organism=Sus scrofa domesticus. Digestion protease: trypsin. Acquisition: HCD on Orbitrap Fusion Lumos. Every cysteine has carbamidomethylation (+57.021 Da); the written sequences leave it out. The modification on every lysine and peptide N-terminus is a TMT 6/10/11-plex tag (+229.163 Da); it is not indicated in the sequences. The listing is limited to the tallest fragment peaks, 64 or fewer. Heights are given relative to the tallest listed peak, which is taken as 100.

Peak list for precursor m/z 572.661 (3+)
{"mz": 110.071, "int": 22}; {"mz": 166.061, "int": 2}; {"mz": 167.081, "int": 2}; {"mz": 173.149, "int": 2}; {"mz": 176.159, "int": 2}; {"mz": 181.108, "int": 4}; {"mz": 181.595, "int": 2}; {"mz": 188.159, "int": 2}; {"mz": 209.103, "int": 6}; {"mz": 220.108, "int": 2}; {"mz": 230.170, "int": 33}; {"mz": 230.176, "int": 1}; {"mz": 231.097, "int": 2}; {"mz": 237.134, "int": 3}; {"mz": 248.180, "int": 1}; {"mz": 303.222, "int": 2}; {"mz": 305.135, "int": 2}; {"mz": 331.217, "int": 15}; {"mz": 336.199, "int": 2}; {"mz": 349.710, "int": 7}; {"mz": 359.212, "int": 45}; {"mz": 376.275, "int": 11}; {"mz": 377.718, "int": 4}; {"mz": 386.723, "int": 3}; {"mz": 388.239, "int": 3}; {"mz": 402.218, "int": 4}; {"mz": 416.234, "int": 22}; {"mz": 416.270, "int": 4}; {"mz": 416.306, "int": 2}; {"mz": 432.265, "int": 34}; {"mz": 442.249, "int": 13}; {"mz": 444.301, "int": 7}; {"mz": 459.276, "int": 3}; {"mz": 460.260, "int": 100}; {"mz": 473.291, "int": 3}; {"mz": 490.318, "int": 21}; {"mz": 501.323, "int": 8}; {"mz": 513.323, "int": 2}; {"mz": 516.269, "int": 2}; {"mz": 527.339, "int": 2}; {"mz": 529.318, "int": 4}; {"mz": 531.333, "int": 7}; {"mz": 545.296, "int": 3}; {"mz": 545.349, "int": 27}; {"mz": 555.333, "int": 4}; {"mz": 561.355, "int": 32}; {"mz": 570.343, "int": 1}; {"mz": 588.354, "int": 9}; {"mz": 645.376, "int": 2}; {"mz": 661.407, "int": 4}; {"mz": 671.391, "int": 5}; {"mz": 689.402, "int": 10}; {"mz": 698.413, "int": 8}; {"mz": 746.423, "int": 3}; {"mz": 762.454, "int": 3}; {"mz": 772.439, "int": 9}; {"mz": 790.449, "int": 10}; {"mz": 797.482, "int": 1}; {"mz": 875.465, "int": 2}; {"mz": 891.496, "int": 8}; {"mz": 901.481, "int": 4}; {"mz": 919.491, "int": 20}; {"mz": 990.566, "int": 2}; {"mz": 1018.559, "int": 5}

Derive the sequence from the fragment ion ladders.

The 3+ precursor ion, m/z 572.661, has neutral mass 1714.961 Da.

The y ions, taken from the C-terminus, build up from water plus a proton (19.018):
y1 376.275: +357.257 = K(+229.16)
y2 490.318: +114.043 = N
y3 561.355: +71.037 = A
y4 698.413: +137.058 = H
y5 797.482: +99.069 = V
From the final y ion to the whole peptide (MH+): 918.49 = a gap, not read here

b series read N-terminus first; origin at a proton (1.007):
b1 331.217: +330.210 = T with the terminal +229.16
b2 444.301: +113.084 = L/I
b3 531.333: +87.032 = S
b4 588.354: +57.021 = G
b5 689.402: +101.048 = T
b6 790.449: +101.047 = T
b7 919.491: +129.042 = E
b8 1018.559: +99.068 = V

TLSGTTEVHANK matches; calculated mass 1714.962 Da. The ladders do not distinguish L from I.

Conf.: 0.99
What each peak is:
110.07	imm. H
230.17	whole tag
303.22	a1
331.22	b1
349.71	y4^2
376.28	y1
416.31	a2
444.30	b2
473.29	y2-NH3
490.32	y2
513.32	b3-H2O
531.33	b3
561.36	y3
570.34	b4-H2O
588.35	b4
661.41	a5
671.39	b5-H2O
689.40	b5
698.41	y4
762.45	a6
772.44	b6-H2O
790.45	b6
797.48	y5
891.50	a7
901.48	b7-H2O
919.49	b7
990.57	a8
1018.56	b8